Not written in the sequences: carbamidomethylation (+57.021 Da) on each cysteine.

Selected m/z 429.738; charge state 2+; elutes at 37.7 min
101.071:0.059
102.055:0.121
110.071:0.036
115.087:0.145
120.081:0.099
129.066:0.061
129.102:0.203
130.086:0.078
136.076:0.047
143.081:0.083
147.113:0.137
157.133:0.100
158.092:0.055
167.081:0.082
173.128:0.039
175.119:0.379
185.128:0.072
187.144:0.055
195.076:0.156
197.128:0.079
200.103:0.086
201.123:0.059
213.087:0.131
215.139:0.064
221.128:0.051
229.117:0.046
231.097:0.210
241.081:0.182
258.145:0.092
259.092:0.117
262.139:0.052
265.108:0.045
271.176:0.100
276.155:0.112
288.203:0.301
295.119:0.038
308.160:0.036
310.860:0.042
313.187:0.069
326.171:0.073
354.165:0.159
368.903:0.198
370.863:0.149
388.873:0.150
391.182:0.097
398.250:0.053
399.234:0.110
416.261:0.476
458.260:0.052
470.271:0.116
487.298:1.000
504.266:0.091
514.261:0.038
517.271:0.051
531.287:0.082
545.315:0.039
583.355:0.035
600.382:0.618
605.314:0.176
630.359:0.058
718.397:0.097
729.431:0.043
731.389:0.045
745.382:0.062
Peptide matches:
* EEIAQLR 0.60
* EELAQIR 0.30
* EELAQLR 0.05
Measured neutral mass: 857.461 Da
Marked peaks (top candidate): y1 at 175.119, y2 at 288.203, y3 at 416.261, y4 at 487.298, y5 at 600.382, y6 at 729.431, b2 at 259.092, y1-NH3 at 158.092, y2-NH3 at 271.176, y3-H2O at 398.250, y3-NH3 at 399.234, y4-NH3 at 470.271, y5-NH3 at 583.355, b2-H2O at 241.081, b3-H2O at 354.165, a1 at 102.055, a2 at 231.097, IA-CO internal at 157.133, IA internal at 185.128, AQ internal at 200.103, IAQ internal at 313.187, immonium Q at 101.071

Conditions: Sample species: Homo sapiens. Experimental condition: strain: VCaP; material: prostate cancer cell line. For digestion, trypsin was used. Fragmentation was carried out by HCD, with Q Exactive Plus as the instrument.